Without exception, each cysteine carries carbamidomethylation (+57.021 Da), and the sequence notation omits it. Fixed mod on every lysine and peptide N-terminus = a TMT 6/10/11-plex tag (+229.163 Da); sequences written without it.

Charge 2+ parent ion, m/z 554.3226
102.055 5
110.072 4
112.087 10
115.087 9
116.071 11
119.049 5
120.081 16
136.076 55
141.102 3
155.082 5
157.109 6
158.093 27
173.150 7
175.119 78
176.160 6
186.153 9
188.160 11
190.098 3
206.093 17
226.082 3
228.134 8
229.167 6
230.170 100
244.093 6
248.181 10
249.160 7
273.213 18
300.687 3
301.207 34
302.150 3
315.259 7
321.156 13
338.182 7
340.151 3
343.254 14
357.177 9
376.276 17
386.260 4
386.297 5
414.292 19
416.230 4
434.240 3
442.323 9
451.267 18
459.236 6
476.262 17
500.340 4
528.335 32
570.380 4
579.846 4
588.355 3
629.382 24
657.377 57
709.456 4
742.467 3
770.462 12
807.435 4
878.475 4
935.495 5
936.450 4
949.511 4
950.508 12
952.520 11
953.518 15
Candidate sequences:
- ALNELYR | 0.98
Mods: only the fixed ones; Chemical formula: C47[13C]4H83N12[15N]O14; Calculated mass: 1106.6287 Da
Identified fragments:
ion	m/z
imm(E)	102.055
imm(R-17)	112.087
imm(Y)	136.076
y(1)-18	157.109
y(1)-17	158.093
y(1)	175.119
internal NE-18	226.082
internal LN	228.134
whole tag	230.170
internal NE	244.093
a(1)	273.213
b(1)	301.207
y(2)-17	321.156
y(2)	338.182
internal LNE	357.177
a(2)	386.297
b(2)	414.292
y(3)-17	434.240
y(3)	451.267
a(3)	500.340
b(3)	528.335
a(4)	629.382
b(4)	657.377
a(5)	742.467
b(5)	770.462
y(6)	807.435

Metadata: Sample species: Emiliania huxleyi. Digest: trypsin. Acquisition details: instrument Q Exactive HF, fragmentation HCD.